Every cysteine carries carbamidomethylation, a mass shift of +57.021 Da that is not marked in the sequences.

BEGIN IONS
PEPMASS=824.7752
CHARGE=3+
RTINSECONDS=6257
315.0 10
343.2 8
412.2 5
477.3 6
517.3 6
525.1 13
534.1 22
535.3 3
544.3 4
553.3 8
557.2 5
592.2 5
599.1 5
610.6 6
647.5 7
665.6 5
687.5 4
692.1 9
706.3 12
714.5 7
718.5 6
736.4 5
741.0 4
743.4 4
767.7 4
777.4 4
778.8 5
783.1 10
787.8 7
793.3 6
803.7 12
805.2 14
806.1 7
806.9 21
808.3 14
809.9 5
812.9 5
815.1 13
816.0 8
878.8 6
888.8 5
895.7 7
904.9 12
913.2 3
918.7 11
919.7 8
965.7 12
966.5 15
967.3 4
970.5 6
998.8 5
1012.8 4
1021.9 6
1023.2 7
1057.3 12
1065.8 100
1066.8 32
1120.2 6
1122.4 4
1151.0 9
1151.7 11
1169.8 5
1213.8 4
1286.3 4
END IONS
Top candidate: [Carbamyl]-EGISINCGLLALGNVISALGDKSK
Confidence: 80%
Assigned peaks: {"343.2": "b3", "412.2": "b4-18", "477.3": "y4", "517.3": "y5-17", "534.1": "y5 or y16^3+", "647.5": "y6", "718.5": "y7", "743.4": "y15^2+", "805.2": "y8", "806.1": "y8 M+1", "904.9": "b18-18^2+ or b18-17^2+", "918.7": "y9", "919.7": "y9 M+1", "965.7": "y19^2+", "1065.8": "y21^2+", "1120.2": "b22^2+", "1122.4": "y22^2+", "1151.0": "y23^2+"}

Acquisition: The sample comes from Mus musculus. For digestion, trypsin was used. The spectra come from Orbitrap Exploris 480, and fragmentation was by CID. MS2 resolution: low (0.5 m/z tolerance).